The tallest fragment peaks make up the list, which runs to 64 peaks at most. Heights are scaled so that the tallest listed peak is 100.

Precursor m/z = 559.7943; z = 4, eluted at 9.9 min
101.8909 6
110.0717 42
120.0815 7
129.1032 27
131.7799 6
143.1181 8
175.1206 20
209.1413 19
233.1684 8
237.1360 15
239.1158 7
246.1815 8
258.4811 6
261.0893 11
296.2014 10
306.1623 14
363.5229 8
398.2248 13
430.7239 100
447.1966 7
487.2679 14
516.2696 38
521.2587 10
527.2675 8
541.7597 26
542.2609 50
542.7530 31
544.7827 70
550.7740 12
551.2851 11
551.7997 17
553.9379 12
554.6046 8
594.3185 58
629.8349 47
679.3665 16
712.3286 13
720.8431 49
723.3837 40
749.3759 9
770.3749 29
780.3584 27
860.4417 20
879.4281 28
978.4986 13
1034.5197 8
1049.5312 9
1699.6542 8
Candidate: no reliable match
Neutral mass: 2235.148 Da

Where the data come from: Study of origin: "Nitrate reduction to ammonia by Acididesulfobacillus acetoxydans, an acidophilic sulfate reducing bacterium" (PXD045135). Sample origin: Acididesulfobacillus acetoxydans. Sample details: strain: DSM 29876; material: cells; medium: anoxic basal medium with glycerol and yeast extract; time: mid-exponential phase; treatment: sulfate as electron acceptor (20 mM sulfate). The digesting enzyme was trypsin. MS2 spectra: HCD, acquired on Orbitrap Exploris 480.